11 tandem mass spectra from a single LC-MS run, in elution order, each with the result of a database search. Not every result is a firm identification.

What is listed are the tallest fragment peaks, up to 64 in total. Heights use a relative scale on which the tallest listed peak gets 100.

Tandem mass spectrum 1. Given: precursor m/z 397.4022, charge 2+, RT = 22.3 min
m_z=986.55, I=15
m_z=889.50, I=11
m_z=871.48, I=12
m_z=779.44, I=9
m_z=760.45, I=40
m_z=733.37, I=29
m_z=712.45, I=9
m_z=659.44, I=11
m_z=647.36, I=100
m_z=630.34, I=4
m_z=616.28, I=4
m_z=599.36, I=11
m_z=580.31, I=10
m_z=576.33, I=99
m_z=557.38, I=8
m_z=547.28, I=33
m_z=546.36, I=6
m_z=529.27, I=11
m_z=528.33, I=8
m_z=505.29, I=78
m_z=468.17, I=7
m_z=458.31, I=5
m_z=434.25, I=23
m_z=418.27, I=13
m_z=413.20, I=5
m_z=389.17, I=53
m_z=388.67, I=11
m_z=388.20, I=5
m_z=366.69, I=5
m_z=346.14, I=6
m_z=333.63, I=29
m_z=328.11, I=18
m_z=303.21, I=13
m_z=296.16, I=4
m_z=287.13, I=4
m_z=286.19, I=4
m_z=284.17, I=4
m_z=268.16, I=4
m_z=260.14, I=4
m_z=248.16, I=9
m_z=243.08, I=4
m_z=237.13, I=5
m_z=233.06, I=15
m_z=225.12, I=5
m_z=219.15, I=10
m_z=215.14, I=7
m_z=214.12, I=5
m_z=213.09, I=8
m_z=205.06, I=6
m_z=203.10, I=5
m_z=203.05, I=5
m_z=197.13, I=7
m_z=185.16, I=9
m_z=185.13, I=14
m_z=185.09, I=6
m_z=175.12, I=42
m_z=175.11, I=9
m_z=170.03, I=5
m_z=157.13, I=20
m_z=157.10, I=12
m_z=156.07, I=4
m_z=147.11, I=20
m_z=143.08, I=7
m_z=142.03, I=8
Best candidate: none found
Seems to contain ions of: TTPDDIKGITK, charge 3, m/z 396.89; its peaks: y1 147.11, b2 203.10, y2 248.16, y4 418.27, y5 546.36, y6 659.44, y8 889.50, y9 986.55

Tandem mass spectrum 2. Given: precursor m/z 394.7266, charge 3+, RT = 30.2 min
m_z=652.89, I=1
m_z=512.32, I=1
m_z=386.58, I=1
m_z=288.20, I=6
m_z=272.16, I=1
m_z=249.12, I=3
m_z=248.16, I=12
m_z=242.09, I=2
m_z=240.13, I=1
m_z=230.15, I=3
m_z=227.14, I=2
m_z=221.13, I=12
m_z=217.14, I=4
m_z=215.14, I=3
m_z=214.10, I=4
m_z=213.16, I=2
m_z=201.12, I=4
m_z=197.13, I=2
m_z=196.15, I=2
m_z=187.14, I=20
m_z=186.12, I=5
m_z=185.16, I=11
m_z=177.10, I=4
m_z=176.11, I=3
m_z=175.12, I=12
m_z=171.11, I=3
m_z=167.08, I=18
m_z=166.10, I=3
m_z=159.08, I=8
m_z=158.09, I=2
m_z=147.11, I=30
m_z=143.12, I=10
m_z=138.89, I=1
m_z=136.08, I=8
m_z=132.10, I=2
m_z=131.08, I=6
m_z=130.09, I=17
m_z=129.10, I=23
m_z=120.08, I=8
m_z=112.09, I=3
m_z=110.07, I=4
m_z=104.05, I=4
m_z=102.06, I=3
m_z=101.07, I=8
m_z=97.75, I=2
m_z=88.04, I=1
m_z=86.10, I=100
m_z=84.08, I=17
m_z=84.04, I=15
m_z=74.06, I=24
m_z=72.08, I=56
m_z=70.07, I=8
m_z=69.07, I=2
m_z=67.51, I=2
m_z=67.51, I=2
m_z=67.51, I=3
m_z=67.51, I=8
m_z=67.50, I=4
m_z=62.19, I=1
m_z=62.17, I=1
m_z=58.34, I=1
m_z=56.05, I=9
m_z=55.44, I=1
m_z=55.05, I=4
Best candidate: unknown

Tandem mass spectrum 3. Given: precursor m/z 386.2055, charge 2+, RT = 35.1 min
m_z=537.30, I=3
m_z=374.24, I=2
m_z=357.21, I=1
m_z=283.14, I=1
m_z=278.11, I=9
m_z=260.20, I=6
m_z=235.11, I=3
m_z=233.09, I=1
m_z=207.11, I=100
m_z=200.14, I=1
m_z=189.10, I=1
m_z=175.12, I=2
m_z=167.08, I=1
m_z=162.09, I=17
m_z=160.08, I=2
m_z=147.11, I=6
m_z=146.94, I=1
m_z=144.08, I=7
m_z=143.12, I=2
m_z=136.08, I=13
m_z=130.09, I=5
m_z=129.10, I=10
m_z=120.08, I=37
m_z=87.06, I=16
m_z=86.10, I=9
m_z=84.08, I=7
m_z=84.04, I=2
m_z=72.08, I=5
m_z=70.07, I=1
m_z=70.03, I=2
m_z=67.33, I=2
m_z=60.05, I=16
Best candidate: unidentified

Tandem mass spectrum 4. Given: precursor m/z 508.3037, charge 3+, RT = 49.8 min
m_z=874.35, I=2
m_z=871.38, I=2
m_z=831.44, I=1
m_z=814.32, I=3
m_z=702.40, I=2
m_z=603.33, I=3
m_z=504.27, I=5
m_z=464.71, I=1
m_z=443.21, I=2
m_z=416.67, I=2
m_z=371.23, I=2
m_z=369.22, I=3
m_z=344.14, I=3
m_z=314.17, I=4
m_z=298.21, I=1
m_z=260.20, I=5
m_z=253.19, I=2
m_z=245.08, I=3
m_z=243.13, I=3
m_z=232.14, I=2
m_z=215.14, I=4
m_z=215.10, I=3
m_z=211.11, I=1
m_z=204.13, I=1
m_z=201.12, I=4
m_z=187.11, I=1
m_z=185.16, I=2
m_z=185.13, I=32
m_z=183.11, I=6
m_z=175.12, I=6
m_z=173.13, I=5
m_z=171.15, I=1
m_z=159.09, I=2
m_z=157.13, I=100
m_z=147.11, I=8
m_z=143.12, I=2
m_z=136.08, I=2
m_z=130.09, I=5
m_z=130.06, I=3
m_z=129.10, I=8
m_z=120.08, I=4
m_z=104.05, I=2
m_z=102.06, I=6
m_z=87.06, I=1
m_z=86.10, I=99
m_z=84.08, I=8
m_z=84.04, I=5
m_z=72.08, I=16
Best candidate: unknown
Seems to contain ions of: ALEVVDEIK, charge 2, m/z 508.29; its peaks: y1 147.11, b2 185.13, y2 260.20, b3 314.17, y4 504.27, y5 603.33, y6 702.40, y7 831.44

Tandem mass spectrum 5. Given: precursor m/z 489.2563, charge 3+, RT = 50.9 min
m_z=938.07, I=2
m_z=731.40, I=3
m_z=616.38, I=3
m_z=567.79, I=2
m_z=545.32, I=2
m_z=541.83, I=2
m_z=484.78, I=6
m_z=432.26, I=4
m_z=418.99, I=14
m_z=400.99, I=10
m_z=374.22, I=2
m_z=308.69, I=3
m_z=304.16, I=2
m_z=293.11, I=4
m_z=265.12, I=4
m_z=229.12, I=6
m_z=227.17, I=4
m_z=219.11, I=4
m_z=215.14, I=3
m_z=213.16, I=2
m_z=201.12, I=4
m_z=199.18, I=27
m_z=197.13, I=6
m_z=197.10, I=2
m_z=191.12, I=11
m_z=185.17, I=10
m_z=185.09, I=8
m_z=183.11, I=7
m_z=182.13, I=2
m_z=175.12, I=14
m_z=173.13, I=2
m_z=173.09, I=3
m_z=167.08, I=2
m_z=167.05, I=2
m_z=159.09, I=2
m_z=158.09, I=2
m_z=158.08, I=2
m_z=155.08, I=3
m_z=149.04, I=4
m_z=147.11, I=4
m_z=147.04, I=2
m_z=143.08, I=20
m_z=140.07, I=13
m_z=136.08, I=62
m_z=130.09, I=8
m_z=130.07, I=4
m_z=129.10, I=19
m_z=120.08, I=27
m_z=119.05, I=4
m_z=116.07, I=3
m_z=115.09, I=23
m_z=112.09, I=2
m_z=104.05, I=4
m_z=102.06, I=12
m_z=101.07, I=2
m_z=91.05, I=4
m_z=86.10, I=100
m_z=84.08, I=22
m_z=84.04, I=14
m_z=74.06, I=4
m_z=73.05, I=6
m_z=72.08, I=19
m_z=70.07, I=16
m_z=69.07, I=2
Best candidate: ETYEVIDAIKER
Certainty: 30%
Annotated peaks:
86.10 L/I immonium
136.08 Y immonium
84.08 K-NH3 immonium
72.08 V immonium
175.12 y1
84.04 E-H2O immonium
102.06 a1
432.26 y3
74.06 T immonium
616.38 y5
308.69 y5++
731.40 y6
112.09 R-NH3 immonium
158.09 y1-NH3
304.16 y2

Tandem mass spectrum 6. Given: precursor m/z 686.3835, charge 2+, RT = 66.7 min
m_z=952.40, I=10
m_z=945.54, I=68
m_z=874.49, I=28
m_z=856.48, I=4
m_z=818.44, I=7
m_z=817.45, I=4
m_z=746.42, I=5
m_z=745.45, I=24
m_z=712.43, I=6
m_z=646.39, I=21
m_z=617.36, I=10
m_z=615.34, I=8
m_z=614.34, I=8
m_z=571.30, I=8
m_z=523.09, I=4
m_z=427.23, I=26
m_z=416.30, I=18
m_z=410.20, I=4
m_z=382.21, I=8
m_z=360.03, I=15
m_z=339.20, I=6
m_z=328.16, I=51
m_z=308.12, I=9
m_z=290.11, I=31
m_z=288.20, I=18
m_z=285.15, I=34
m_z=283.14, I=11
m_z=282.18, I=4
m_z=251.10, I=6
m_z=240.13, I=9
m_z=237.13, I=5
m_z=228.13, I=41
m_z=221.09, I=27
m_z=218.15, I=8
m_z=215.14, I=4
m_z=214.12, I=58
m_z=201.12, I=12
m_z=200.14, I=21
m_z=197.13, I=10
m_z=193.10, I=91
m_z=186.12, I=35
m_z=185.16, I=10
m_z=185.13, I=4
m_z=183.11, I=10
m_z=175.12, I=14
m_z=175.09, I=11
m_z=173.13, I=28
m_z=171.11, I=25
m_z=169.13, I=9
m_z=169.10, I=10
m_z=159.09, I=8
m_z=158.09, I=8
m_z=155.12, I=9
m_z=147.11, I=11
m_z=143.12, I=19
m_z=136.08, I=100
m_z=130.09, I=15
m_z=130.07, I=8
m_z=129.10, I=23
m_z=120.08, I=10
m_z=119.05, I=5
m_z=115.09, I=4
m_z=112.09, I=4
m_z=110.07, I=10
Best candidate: unidentified

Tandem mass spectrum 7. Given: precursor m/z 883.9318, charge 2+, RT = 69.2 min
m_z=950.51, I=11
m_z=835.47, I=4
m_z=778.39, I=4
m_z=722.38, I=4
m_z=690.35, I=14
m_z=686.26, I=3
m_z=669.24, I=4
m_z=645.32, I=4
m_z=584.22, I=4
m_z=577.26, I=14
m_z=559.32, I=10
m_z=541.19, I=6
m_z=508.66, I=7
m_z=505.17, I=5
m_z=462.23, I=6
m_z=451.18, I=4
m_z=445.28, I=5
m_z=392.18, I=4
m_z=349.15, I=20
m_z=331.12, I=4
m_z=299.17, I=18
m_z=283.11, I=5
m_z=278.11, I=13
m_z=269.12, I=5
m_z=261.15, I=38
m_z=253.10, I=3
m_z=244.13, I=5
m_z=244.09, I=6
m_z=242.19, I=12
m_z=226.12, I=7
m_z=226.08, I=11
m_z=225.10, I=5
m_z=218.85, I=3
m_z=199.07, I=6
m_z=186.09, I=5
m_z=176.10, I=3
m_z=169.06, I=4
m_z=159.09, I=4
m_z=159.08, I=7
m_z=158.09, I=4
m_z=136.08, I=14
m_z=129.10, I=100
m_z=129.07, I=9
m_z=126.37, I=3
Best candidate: SSTGQNEIDLYNALKN
Certainty: 90%
Formula: C74H119N21O29
Precursor mass error: +0.4 ppm
Matched intensity: 31%
Order taken from the database: S1-D9, A13-L14, K15-N16
Annotated peaks:
261.15 y2
349.15 YNA internal
299.17 NAL internal
136.08 Y immonium
559.32 y5
462.23 LYNA internal
445.28 y4
244.13 y2-NH3
835.47 y7
722.38 y6
392.18 DLY internal
645.32 y11-NH3++

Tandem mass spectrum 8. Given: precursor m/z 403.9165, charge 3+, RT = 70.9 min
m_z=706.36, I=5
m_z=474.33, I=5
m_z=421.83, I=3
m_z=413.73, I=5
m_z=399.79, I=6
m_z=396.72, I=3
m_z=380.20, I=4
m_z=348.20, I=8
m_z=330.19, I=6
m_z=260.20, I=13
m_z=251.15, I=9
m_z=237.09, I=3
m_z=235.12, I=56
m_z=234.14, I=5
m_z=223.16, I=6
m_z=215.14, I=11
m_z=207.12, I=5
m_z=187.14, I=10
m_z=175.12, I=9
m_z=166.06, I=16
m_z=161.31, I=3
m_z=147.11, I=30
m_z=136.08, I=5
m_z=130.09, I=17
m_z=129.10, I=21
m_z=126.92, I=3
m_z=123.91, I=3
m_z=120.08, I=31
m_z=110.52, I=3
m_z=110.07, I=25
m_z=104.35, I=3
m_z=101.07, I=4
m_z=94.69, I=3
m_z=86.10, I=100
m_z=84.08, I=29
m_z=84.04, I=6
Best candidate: LPHLFQTILK
Certainty: 85%
Formula: C59H96N14O13
Precursor mass error: -0.4 ppm
Matched intensity: 83%
Order taken from the database: L1-H3, L4-Q6
Annotated peaks:
86.10 L/I immonium
235.12 PH internal
120.08 F immonium
147.11 y1
84.08 K-NH3 immonium
110.07 H immonium
129.10 y1-H2O
130.09 y1-NH3
260.20 y2
215.14 TI internal
187.14 y3++
251.15 HL internal
348.20 b3
84.04 Q-NH3 immonium
330.19 b3-H2O
223.16 HL-CO internal
474.33 y4
207.12 PH-CO internal
101.07 Q immonium

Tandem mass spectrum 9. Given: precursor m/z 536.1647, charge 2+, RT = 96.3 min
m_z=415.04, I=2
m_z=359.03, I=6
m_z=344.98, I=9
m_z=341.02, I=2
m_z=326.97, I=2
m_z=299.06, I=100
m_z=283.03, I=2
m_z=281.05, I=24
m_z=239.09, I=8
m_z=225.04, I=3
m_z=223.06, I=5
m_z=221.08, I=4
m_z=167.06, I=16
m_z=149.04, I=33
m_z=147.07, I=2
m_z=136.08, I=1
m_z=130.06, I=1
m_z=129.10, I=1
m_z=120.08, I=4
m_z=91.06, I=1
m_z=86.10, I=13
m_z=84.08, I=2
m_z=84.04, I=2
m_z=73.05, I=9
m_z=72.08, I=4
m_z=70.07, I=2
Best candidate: no reliable match

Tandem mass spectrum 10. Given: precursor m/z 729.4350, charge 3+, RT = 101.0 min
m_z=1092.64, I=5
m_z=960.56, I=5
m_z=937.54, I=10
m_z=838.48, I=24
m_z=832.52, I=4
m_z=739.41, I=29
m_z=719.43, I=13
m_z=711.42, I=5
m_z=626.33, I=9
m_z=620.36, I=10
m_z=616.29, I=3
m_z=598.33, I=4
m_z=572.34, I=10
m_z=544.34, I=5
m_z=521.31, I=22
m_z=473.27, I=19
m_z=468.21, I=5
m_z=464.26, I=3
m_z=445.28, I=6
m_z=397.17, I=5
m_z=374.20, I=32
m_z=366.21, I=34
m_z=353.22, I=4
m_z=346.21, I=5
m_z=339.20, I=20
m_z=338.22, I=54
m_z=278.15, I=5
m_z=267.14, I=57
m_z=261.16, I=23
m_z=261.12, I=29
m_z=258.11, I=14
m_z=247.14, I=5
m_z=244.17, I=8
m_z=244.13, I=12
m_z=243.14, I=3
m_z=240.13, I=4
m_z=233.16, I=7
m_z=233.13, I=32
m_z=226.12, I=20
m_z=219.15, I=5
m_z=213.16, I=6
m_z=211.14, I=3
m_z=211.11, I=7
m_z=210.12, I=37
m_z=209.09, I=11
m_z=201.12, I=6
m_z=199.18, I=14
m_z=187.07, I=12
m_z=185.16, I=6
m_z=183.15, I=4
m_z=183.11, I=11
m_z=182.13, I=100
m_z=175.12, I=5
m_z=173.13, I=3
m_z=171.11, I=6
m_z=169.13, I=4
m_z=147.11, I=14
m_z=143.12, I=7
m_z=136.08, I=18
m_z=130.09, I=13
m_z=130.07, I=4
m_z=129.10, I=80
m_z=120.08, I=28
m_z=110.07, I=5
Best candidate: no peptide assigned

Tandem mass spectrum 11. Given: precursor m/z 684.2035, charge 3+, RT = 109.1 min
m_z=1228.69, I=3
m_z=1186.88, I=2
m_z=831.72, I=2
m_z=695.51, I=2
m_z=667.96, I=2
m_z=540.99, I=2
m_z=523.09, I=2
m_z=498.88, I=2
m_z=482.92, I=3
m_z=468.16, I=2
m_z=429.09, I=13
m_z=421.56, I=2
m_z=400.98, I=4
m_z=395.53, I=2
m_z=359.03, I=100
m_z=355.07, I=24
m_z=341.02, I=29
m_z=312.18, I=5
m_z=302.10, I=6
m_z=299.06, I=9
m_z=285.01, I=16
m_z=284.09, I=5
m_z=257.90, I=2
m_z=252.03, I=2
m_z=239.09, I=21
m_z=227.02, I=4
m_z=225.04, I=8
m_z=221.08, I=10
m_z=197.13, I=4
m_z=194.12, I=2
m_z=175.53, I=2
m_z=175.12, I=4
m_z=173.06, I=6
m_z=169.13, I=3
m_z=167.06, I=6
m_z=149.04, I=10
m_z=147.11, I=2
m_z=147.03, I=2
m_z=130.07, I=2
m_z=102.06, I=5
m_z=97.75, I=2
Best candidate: no reliable match

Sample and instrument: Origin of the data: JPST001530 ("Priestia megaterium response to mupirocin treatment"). This one is from Priestia megaterium NBRC 15308 = ATCC 14581. Proteomic analysis of Priestia megaterium cells on a Q Exactive mass spectrometer. Sample details: strain: NBRC 15308 (ATCC 14581). Protease for the digest: trypsin. Instrument for these spectra: Q Exactive.